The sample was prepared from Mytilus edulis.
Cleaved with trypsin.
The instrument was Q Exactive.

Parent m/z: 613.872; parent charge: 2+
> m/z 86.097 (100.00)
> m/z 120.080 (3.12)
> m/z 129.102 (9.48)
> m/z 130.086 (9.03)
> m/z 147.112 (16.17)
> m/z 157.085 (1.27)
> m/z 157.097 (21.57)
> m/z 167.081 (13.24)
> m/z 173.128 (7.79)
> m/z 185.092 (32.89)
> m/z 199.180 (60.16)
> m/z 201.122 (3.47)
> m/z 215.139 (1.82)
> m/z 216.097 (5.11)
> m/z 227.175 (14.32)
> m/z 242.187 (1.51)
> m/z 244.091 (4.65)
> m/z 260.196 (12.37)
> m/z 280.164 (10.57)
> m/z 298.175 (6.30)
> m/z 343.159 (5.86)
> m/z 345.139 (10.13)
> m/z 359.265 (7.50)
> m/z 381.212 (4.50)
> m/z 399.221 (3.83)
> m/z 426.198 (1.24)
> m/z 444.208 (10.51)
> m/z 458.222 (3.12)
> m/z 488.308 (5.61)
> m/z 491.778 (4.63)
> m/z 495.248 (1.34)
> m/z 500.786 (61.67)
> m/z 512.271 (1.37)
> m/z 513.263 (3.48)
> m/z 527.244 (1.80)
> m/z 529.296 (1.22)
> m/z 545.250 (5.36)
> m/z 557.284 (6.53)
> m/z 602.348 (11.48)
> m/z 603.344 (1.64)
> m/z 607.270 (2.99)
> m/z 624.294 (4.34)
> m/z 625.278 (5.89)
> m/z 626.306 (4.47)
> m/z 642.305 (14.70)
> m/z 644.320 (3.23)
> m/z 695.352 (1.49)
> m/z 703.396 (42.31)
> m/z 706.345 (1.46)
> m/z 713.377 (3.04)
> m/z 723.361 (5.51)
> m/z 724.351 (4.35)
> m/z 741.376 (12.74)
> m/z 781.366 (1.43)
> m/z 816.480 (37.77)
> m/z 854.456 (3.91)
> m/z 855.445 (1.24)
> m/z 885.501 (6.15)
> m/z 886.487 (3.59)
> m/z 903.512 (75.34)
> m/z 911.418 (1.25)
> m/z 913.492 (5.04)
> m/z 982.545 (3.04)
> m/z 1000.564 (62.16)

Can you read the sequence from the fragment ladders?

The precursor's neutral mass is 1225.729 Da, given m/z 613.872 and charge 2+.

y ladder from the C-terminus, baseline water + proton = 19.018:
y1 147.112: +128.094 = K
y2 260.196: +113.084 = L/I
y3 359.265: +99.069 = V
y4 488.308: +129.043 = E
y5 602.348: +114.040 = N
y6 703.396: +101.048 = T
y7 816.480: +113.084 = L/I
y8 903.512: +87.032 = S
y9 1000.564: +97.052 = P
Last y ion to MH+: 226.17 = perhaps L/I + L/I

Putting the steps together: <226.17>PSLTNEVLK. This is not a full sequence. Read L as L or I.

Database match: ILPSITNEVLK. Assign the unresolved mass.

226.17 Da is IL, whose residues add up to 226.168.
Peptide mass: 1225.728 Da (calculated).

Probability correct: 99%
What each peak is:
m/z 86.097: immonium L/I
m/z 129.102: y1-18
m/z 130.086: y1-17
m/z 147.112: y1
m/z 157.097: internal PS-28
m/z 167.081: internal PS-18
m/z 173.128: internal SI-28
m/z 185.092: internal PS
m/z 199.180: a2
m/z 201.122: internal SI
m/z 215.139: internal IT
m/z 216.097: internal TN
m/z 227.175: b2
m/z 242.187: y2-18
m/z 244.091: internal NE
m/z 260.196: y2
m/z 280.164: internal LPS-18
m/z 298.175: internal LPS
m/z 343.159: internal NEV
m/z 345.139: internal TNE
m/z 359.265: y3
m/z 399.221: internal PSIT
m/z 444.208: internal TNEV
m/z 458.222: internal ITNE
m/z 488.308: y4
m/z 491.778: y9-18(2+)
m/z 500.786: y9(2+)
m/z 513.263: internal PSITN
m/z 602.348: y5
m/z 642.305: internal PSITNE
m/z 703.396: y6
m/z 816.480: y7
m/z 885.501: y8-18
m/z 886.487: y8-17
m/z 903.512: y8
m/z 982.545: y9-18
m/z 1000.564: y9